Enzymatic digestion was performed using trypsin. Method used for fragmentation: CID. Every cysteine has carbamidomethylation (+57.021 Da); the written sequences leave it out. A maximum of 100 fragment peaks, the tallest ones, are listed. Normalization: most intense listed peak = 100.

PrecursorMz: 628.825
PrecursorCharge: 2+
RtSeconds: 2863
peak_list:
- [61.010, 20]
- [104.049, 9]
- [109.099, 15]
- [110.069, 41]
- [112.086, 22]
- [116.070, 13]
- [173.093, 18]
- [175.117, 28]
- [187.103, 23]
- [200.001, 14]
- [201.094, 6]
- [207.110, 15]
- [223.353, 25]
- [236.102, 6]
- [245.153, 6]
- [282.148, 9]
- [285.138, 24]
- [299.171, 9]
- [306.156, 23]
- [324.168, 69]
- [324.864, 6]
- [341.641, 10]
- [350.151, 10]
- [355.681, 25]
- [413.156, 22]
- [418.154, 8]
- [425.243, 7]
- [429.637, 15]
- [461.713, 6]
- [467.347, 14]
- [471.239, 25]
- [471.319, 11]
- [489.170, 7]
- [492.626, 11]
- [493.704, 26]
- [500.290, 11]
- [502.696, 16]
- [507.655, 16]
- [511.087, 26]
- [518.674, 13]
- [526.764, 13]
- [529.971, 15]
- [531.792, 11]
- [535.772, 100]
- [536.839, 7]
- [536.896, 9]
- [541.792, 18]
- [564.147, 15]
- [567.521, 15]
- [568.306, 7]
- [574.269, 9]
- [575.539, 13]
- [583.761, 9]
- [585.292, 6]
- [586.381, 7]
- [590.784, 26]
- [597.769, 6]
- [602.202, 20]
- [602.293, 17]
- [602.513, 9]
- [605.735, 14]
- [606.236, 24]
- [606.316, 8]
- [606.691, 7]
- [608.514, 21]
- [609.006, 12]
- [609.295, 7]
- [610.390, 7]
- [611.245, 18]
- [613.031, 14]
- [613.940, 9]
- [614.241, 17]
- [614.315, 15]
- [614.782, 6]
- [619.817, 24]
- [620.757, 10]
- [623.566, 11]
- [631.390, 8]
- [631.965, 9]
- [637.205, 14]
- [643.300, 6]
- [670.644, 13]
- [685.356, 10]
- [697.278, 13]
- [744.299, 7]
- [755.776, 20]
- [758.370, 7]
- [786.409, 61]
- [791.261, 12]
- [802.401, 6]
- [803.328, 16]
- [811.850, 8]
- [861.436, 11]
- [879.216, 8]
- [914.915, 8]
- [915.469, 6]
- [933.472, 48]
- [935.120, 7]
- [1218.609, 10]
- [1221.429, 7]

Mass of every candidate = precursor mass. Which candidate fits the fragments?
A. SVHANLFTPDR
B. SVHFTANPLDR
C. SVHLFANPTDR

B fits best. Matching b and y ions: 4 for A, 9 for B and 5 for C.

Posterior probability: 99%
Ion assignments:
535.772 y9(2+)
324.168 b3
786.409 y7
933.472 y8
110.069 Imm-H
175.117 y1
471.239 b4
619.817 precursor-H2O(2+)
306.156 b3-H2O
112.086 Imm-R-NH3
614.315 y5
526.764 y9-H2O(2+)
500.290 y4
685.356 y6
915.469 y8-H2O